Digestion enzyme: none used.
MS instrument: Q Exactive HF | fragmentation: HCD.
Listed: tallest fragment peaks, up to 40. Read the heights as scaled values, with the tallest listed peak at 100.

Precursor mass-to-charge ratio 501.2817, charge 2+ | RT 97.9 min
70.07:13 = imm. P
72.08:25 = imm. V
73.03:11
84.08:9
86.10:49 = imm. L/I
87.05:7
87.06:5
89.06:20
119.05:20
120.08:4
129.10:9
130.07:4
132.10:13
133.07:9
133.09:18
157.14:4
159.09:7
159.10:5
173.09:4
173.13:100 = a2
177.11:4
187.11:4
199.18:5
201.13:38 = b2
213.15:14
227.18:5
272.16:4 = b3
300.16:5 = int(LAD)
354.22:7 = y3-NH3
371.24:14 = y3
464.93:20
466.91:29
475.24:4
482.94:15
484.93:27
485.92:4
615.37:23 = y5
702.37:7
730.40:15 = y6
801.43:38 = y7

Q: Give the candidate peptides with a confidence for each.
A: SLADLMPRV
Confidence in the match: 99%

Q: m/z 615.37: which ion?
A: Identity of m/z 615.37: y5 - the last 5 residues (LMPRV), charge 1+.

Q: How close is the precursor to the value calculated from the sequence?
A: Calc. m/z 501.2761, error +11.3 ppm.

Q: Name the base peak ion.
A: The ion at m/z 173.13 is a2, corresponding to the first 2 residues (SL), charge 1+, minus CO.

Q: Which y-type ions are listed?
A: y3, y5, y6 and y7.